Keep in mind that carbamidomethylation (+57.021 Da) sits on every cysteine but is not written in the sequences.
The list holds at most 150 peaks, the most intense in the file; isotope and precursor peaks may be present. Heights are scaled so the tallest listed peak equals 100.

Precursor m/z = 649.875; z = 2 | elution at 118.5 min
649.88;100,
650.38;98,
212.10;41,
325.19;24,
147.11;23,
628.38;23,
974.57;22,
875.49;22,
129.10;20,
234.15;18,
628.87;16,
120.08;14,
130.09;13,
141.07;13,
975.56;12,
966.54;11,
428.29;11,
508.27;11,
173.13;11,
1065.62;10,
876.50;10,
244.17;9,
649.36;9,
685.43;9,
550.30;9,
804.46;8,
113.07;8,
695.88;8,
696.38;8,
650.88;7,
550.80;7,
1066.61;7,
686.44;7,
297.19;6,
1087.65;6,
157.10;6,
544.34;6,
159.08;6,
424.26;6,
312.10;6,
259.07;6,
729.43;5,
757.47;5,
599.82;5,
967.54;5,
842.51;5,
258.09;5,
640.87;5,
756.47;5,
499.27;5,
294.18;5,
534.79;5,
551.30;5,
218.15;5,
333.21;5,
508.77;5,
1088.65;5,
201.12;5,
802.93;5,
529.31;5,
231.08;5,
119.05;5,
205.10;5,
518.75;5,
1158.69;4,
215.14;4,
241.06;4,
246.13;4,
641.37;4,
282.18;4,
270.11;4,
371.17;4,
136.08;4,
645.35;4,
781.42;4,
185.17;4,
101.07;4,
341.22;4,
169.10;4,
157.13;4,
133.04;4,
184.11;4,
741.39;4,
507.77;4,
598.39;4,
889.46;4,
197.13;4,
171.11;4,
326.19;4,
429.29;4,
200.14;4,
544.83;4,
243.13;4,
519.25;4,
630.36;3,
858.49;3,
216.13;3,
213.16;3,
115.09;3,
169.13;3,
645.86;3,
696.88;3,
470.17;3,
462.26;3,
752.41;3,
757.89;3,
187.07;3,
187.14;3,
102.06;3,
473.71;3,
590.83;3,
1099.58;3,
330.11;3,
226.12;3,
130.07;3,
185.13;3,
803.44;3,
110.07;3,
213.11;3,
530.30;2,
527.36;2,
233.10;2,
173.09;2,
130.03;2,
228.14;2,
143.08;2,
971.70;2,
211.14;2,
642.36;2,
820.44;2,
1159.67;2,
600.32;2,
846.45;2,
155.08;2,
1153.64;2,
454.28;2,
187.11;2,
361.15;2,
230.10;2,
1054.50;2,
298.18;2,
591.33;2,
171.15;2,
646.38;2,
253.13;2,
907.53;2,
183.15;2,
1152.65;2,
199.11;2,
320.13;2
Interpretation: [+43.0058]-PALVASRVEVSK, very high, 99%
Mods: carbamylation on the N-terminus
Molecular formula: C56H99N17O18
Matched intensity: 52%
Protein's organism: Homo sapiens
Stretches of unproven order: S6-V8
Ion assignments:
649.88  precursor++
650.38  precursor++ isotope
212.10  b2
325.19  b3
147.11  y1
974.57  y9
875.49  y8
129.10  y1-H2O
234.15  y2
130.09  y1-NH3
141.07  b1
975.56  y9 isotope
966.54  b9
1065.62  b10
876.50  y8 isotope
804.46  y7
113.07  a1
650.88  precursor++ 2nd isotope
1066.61  b10 isotope
297.19  a3
1087.65  y10
424.26  b4
967.54  b9 isotope
640.87  precursor-H2O++
333.21  y3
1088.65  y10 isotope
1158.69  y11
641.37  precursor-H2O++ isotope
184.11  a2
326.19  b3 isotope
216.13  y2-H2O
462.26  y4
102.06  immonium E
213.11  b2 isotope
1152.65  b11

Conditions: The biological source of the sample is Homo sapiens. Conditions of this sample: method: Q Exactive, LC-MS/MS. The peptides result from digestion with trypsin. Peptide fragmentation: HCD.